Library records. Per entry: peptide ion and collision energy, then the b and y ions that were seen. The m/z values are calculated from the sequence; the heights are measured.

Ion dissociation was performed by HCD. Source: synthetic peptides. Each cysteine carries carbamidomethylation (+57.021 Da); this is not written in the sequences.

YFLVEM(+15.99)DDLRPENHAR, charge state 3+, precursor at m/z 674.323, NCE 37
496.773=1000 (y(8)²⁺)
311.139=510 (b(2))
723.353=310 (y(6))
554.286=270 (y(9)²⁺)
175.119=220 (y(1))
749.839=120 (y(12)²⁺)
799.370=100 (b(6))
855.915=90 (y(14)²⁺)
424.223=70 (b(3))
611.800=70 (y(10)²⁺)
685.318=60 (y(11)²⁺)
440.231=40 (y(7)²⁺)
246.156=30 (y(2))
383.215=30 (y(3))
362.180=20 (y(6)²⁺)
929.449=20 (y(15)²⁺)
992.538=10 (y(8))

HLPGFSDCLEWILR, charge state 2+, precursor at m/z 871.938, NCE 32
1492.725=1000 (y(12))
251.150=900 (b(2))
746.866=190 (y(12)²⁺)
989.524=160 (y(7))
587.366=90 (y(4))
1191.583=80 (y(9))
1395.673=80 (y(11))
175.119=50 (y(1))
1104.551=40 (y(8))
288.203=30 (y(2))
716.409=30 (y(5))
803.408=30 (y(13)²⁺)
1338.651=30 (y(10))
401.287=20 (y(3))
829.493=20 (y(6))
1156.509=10 (b(10))
1605.809=10 (y(13))

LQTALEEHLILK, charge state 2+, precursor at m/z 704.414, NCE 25
1166.678=1000 (y(10))
242.150=659 (b(2))
583.843=451 (y(10)²⁺)
1065.630=366 (y(9))
994.593=305 (y(8))
260.197=281 (y(2))
881.509=256 (y(7))
147.113=195 (y(1))
1148.631=195 (b(10))
647.872=183 (y(11)²⁺)
343.198=159 (b(3))
752.466=159 (y(6))
1261.715=122 (b(11))
373.281=98 (y(3))
623.424=98 (y(5))
1035.547=85 (b(9))
414.235=73 (b(4))
486.365=61 (y(4))
497.800=37 (y(8)²⁺)
922.463=37 (b(8))
518.277=24 (b(9)²⁺)
527.319=24 (b(5))
533.319=24 (y(9)²⁺)
656.361=24 (b(6))

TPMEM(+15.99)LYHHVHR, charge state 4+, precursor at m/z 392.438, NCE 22
489.232=1000 (y(11)³⁺)
424.717=270 (y(6)²⁺)
456.882=250 (y(10)³⁺)
343.186=230 (y(5)²⁺)
481.259=170 (y(7)²⁺)
619.298=170 (y(9)²⁺)
274.656=110 (y(4)²⁺)
548.305=110 (y(4))
554.777=110 (y(8)²⁺)
684.819=110 (y(10)²⁺)
175.119=80 (y(1))
312.178=70 (y(2))
606.226=60 (b(5))
199.108=50 (b(2))
459.191=50 (b(4))
206.127=40 (y(3)²⁺)
411.246=40 (y(3))
413.201=30 (y(9)³⁺)
321.175=20 (y(7)³⁺)
578.749=20 (b(9)²⁺)
719.310=20 (b(6))
961.511=10 (y(7))